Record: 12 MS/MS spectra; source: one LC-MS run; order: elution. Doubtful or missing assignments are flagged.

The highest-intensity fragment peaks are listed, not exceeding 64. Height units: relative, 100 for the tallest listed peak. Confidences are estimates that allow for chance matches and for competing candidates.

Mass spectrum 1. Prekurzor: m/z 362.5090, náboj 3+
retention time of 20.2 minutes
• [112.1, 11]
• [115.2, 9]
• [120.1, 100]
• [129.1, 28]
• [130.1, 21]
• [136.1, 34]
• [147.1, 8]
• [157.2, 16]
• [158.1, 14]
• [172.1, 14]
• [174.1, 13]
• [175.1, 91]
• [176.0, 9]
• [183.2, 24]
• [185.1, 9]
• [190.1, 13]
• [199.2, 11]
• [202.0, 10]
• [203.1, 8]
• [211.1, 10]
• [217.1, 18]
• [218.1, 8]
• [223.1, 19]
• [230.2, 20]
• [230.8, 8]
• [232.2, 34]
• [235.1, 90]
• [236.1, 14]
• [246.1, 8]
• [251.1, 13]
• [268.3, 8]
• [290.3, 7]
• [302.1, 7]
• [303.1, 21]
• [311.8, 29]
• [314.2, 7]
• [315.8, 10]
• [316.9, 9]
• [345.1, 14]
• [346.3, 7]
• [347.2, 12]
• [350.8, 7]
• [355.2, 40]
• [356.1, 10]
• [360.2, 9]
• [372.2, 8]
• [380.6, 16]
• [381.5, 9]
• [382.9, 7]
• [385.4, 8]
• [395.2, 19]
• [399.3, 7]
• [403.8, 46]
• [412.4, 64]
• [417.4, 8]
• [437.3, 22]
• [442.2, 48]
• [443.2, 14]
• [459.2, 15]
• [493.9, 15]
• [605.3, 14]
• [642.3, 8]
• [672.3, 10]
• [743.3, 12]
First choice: DFNSYGARR
Confidence in the match: 0.95
Modified residues: none | Share of listed intensity explained: 39%
Fragment annotation:
mz,ion
120.1,imm. F
175.1,y1
235.1,a2
412.4,y7^2
355.2,y6^2
136.1,imm. Y
311.8,y5^2
230.2,y4^2
459.2,y4

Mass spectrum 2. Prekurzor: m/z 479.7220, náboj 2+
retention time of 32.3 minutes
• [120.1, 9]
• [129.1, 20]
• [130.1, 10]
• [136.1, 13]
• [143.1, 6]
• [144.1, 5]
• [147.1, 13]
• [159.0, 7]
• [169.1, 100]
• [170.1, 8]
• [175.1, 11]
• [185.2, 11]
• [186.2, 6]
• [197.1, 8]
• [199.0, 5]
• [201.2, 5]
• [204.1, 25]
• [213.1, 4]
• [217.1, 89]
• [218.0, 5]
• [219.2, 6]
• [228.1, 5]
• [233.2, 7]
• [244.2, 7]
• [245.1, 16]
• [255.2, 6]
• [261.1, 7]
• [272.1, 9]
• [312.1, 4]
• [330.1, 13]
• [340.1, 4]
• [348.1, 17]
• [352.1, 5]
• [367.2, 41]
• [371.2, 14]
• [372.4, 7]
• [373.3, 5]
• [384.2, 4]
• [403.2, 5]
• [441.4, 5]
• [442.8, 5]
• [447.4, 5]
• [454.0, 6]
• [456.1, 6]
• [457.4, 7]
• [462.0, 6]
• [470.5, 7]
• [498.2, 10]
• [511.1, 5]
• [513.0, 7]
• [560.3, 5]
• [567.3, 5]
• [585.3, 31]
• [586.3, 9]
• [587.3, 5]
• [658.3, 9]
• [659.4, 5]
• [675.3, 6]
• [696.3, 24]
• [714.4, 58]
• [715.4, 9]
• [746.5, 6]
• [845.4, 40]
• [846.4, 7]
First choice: IMESMYGK
Confidence in the match: 0.99
Modified residues: none | Share of listed intensity explained: 49%
Fragment annotation:
mz,ion
217.1,a2
714.4,y6
367.2,y3
845.4,y7
585.3,y5
204.1,y2
696.3,y6-H2O
129.1,y1-H2O
245.1,b2
147.1,y1
136.1,imm. Y
498.2,y4
586.3,y5 isotope
715.4,y6 isotope
846.4,y7 isotope
567.3,y5-H2O

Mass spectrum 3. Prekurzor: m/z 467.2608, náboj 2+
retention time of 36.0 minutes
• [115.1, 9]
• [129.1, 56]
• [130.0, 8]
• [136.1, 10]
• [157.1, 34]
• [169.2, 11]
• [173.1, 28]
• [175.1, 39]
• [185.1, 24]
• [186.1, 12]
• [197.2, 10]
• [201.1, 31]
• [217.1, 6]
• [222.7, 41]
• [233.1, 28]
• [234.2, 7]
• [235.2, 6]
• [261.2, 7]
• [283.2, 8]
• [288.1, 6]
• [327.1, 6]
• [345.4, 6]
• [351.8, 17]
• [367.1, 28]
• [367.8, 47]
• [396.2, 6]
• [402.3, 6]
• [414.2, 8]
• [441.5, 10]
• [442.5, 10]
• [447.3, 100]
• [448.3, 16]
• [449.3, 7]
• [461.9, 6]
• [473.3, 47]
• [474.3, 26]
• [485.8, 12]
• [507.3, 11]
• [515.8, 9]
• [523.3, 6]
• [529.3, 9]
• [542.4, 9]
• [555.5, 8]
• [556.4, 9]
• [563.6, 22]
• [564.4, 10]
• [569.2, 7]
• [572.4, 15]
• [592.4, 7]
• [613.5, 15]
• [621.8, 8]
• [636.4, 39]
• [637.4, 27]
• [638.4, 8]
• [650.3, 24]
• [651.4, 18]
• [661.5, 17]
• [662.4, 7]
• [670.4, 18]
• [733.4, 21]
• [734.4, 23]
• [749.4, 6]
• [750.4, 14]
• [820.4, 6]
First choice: ISPYANIR
Confidence in the match: 0.98
Modified residues: none | Share of listed intensity explained: 24%
Fragment annotation:
mz,ion
473.3,y4
636.4,y5
175.1,y1
157.1,y1-H2O
201.1,b2
173.1,a2
733.4,y6
136.1,imm. Y
402.3,y3
820.4,y7
288.1,y2

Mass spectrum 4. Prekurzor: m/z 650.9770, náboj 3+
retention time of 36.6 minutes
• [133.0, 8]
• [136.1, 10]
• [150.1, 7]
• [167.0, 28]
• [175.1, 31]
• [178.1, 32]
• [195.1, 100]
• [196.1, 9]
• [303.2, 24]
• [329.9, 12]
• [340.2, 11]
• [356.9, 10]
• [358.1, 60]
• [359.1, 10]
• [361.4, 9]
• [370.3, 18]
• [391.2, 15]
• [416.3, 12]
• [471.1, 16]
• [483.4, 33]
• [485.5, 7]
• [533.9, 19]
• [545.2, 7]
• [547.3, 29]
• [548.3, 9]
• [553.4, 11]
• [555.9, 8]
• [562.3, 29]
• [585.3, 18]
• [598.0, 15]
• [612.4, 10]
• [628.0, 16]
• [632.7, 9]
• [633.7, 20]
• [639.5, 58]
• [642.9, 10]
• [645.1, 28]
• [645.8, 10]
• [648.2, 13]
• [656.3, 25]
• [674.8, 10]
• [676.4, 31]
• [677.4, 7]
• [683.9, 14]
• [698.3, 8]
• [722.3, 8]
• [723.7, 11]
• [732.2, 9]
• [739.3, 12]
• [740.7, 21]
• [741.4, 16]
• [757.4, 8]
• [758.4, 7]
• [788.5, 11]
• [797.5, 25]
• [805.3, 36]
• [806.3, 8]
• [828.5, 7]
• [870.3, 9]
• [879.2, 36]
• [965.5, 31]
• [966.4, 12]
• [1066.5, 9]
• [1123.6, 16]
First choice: no reliable match

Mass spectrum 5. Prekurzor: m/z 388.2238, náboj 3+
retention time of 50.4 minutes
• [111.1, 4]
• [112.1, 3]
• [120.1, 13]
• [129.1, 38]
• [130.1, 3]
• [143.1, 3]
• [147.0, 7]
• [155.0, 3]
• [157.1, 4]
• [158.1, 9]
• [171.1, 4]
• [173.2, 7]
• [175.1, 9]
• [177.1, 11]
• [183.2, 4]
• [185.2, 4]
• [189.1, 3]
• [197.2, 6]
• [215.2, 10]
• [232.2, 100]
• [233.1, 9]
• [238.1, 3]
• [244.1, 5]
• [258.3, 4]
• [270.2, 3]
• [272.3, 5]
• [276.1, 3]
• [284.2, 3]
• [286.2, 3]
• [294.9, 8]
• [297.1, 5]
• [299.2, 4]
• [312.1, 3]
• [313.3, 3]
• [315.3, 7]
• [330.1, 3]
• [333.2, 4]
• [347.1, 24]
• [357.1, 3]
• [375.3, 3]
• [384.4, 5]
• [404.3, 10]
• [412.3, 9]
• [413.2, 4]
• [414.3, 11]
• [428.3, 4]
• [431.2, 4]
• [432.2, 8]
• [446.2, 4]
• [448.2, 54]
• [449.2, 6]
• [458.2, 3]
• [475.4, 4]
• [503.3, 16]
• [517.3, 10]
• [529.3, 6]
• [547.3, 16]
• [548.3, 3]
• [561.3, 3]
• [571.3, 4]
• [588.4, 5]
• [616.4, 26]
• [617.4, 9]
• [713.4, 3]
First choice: GFKVALVTDGR
Confidence in the match: 0.98
Modified residues: none | Share of listed intensity explained: 60%
Fragment annotation:
mz,ion
232.2,y2
448.2,y4
616.4,b6
347.1,y3
503.3,b5
547.3,y5
120.1,imm. F
177.1,a2
414.3,b4-H2O
215.2,y2-NH3
404.3,a4
175.1,y1
158.1,y1-NH3
617.4,b6 isotope
432.2,b4
449.2,y4 isotope
333.2,b3
431.2,y4-NH3
157.1,y1-H2O
548.3,y5 isotope

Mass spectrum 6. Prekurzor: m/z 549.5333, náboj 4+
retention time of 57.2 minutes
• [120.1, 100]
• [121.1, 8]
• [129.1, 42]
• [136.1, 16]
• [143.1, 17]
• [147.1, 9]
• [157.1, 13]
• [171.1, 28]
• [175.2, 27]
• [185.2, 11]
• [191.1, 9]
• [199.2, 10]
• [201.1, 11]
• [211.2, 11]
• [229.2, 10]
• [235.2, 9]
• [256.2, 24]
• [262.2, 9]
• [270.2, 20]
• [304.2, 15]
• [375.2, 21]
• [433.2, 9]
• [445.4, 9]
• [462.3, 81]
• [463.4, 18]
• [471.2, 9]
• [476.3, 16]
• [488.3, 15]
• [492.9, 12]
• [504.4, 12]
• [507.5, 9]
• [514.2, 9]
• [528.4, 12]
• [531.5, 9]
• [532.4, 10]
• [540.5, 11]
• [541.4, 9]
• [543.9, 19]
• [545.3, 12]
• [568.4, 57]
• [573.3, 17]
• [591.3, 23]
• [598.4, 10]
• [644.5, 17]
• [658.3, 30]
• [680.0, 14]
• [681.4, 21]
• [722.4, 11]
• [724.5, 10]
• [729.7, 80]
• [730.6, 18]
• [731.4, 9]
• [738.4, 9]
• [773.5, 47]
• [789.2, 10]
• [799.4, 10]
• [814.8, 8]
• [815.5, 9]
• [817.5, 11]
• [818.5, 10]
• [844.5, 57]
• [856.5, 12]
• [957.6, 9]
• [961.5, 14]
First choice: VAVVKGNRIEEFDFESAER
Confidence in the match: 0.99
Modified residues: none | Share of listed intensity explained: 40%
Fragment annotation:
mz,ion
120.1,imm. F
462.3,y4
729.7,b13^2
171.1,b2
175.2,y1
591.3,y5
375.2,y3
270.2,b3
463.4,y4 isotope
573.3,y5-H2O
143.1,a2
304.2,y2
157.1,y1-H2O
545.3,precursor-H2O^4
598.4,b11^2
738.4,y6

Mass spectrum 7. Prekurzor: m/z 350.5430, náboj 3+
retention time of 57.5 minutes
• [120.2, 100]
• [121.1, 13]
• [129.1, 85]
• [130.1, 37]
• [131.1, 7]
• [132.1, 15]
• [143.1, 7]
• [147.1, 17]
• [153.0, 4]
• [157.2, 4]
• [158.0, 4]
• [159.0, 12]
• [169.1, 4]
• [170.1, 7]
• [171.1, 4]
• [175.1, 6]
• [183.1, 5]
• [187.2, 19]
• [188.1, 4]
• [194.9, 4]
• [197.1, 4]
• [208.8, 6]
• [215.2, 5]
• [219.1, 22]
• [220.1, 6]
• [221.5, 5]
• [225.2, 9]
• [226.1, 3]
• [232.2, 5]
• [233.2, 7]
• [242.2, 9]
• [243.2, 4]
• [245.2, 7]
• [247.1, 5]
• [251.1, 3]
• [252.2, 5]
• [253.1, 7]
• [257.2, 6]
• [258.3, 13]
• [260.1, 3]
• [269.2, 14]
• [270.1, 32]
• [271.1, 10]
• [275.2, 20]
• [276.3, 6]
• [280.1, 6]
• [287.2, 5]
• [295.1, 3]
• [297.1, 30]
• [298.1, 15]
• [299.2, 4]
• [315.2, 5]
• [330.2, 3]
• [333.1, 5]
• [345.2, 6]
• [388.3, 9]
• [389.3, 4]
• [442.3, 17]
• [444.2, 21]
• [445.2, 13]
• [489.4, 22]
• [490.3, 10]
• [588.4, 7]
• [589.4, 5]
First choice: QWFVTLKK
Confidence in the match: 0.95
Modified residues: none | Share of listed intensity explained: 44%
Fragment annotation:
mz,ion
120.2,imm. F
129.1,y1-H2O
297.1,b2-H2O
489.4,y4
444.2,b3-H2O
275.2,y2
147.1,y1
159.0,imm. W
388.3,y3
588.4,y5
315.2,b2
287.2,a2

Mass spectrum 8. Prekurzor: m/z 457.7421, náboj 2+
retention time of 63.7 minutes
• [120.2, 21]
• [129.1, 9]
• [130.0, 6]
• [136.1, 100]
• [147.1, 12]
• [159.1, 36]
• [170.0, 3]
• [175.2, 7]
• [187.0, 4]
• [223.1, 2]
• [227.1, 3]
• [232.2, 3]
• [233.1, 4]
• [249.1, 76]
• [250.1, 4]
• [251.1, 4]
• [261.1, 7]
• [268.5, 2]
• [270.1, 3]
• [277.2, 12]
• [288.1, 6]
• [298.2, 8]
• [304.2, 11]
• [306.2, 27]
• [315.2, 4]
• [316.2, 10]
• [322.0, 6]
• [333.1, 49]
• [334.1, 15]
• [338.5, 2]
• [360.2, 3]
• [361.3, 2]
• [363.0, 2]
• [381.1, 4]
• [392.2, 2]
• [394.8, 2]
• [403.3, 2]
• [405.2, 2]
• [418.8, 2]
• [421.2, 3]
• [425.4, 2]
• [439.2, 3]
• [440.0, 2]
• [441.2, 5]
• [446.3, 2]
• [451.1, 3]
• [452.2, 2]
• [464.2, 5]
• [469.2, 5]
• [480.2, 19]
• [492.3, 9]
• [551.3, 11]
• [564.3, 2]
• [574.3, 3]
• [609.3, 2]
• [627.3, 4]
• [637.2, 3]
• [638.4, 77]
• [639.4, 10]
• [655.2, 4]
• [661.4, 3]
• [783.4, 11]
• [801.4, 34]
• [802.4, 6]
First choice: IYSAFWK
Confidence in the match: 0.98
Modified residues: none | Share of listed intensity explained: 71%
Fragment annotation:
mz,ion
136.1,imm. Y
638.4,y5
249.1,a2
333.1,y2
159.1,imm. W
801.4,y6
120.2,imm. F
480.2,y3
147.1,y1
277.2,b2
551.3,y4
783.4,y6-H2O
639.4,y5 isotope
316.2,y2-NH3
129.1,y1-H2O
802.4,y6 isotope
315.2,y2-H2O
564.3,b5-H2O

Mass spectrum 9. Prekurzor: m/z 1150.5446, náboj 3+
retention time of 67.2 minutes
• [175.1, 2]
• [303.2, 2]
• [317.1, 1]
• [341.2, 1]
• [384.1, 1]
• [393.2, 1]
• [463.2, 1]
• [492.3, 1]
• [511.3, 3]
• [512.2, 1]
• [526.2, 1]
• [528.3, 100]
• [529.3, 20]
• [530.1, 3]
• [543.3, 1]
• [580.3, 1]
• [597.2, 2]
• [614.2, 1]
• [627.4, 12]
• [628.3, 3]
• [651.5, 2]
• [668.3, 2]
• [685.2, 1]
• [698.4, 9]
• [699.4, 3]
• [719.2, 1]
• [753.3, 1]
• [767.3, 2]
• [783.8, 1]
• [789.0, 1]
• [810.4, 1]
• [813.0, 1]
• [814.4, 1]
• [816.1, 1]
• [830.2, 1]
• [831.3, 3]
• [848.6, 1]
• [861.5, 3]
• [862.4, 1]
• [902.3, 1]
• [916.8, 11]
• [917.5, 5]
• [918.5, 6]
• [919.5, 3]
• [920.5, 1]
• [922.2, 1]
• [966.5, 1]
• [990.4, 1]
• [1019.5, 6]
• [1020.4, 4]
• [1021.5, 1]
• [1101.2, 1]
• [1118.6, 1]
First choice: unidentified

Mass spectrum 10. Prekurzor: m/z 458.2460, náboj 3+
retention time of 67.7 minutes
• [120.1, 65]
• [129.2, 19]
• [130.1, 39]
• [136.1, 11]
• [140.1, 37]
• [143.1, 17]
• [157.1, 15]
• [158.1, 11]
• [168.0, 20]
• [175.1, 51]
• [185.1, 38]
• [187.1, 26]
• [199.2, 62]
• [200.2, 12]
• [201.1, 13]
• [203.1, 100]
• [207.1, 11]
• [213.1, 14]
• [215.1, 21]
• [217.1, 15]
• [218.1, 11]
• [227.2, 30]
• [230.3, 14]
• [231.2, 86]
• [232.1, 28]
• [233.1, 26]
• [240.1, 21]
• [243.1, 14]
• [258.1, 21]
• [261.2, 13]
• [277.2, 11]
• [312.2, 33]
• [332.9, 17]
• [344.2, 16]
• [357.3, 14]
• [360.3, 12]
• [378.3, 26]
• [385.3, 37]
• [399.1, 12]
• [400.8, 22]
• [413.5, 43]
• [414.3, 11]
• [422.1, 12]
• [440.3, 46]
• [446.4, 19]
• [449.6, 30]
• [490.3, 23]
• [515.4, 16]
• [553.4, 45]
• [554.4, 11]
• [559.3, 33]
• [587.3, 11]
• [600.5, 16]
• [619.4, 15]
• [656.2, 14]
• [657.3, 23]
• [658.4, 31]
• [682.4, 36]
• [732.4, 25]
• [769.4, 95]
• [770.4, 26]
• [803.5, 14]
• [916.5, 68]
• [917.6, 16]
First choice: TELLFSELQHR
Confidence in the match: 0.99
Modified residues: none | Share of listed intensity explained: 44%
Fragment annotation:
mz,ion
203.1,a2
769.4,y6
231.2,b2
916.5,y7
120.1,imm. F
175.1,y1
440.3,y3
553.4,y4
385.3,y6^2
682.4,y5
312.2,y2
770.4,y6 isotope
515.4,y8^2
917.6,y7 isotope
344.2,b3
213.1,b2-H2O
277.2,y4^2
554.4,y4 isotope

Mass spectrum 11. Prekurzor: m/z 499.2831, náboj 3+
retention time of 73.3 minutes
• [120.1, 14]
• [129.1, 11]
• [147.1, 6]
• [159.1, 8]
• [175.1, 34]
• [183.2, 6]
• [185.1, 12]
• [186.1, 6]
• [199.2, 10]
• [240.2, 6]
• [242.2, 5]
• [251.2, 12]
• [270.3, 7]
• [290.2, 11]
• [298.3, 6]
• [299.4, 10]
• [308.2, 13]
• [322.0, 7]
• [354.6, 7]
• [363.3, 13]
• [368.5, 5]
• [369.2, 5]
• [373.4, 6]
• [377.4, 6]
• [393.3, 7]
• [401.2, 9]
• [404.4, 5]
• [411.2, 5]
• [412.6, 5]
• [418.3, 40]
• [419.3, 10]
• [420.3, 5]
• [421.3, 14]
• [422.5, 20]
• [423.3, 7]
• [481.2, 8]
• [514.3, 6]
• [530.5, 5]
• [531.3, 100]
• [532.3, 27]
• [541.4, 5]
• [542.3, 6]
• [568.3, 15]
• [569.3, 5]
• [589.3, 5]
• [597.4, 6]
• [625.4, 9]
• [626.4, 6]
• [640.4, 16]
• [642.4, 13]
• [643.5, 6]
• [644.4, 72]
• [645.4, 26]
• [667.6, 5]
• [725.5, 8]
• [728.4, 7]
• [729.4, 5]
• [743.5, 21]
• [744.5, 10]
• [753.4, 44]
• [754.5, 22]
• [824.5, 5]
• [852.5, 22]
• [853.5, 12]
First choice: IHGIFGQVILQDR
Confidence in the match: 0.99
Modified residues: none | Share of listed intensity explained: 69%
Fragment annotation:
mz,ion
531.3,y4
644.4,y5
753.4,b7
418.3,y3
175.1,y1
532.3,y4 isotope
645.4,y5 isotope
852.5,b8
754.5,b7 isotope
743.5,y6
568.3,b5
120.1,imm. F
421.3,b4
308.2,b3
363.3,y6-H2O^2
853.5,b8 isotope
251.2,b2
290.2,y2
419.3,y3 isotope
744.5,y6 isotope
625.4,b6
401.2,y3-NH3
725.5,y6-H2O or a7
393.3,a4
514.3,y4-NH3
377.4,b7^2
569.3,b5 isotope

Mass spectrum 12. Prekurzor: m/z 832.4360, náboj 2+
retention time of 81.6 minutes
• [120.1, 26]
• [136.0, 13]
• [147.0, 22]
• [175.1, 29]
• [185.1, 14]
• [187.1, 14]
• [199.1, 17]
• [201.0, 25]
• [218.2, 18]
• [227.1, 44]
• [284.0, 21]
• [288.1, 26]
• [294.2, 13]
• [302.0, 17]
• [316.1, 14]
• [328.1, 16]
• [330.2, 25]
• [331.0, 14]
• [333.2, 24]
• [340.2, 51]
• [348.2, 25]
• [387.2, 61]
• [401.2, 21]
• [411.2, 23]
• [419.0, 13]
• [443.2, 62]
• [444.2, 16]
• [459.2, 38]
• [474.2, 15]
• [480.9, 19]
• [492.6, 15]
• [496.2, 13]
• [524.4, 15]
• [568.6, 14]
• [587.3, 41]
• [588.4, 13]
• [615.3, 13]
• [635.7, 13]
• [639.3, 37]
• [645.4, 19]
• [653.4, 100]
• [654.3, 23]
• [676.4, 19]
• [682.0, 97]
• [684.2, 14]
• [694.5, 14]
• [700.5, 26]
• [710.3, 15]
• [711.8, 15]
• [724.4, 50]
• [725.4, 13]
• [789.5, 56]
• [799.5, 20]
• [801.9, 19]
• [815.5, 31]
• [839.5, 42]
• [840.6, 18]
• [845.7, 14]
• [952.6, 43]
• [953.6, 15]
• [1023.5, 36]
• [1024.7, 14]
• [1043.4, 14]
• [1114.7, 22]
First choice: DSVPELALDAPLPGGGR
Confidence in the match: 0.99
Modified residues: none | Share of listed intensity explained: 36%
Fragment annotation:
mz,ion
653.4,y7
682.0,y14^2
443.2,y5
724.4,y8
952.6,y10
839.5,y9
1023.5,y11
175.1,y1 or a2
654.3,y7 isotope
284.0,b3-H2O
840.6,y9 isotope
302.0,b3
444.2,y5 isotope
953.6,y10 isotope
185.1,b2-H2O
725.4,y8 isotope

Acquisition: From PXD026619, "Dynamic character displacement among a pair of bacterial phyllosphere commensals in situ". Species in the dataset: Rhizobium sp. Leaf68 and Sphingomonas sp. Leaf257. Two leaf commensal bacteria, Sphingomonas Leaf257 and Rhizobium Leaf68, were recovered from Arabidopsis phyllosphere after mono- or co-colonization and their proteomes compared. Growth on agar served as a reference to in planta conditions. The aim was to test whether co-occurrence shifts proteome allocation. Protease for the digest: trypsin. Spectra from Orbitrap Fusion, fragmentation method HCD. Expect fragment mass errors of up to 0.5 m/z.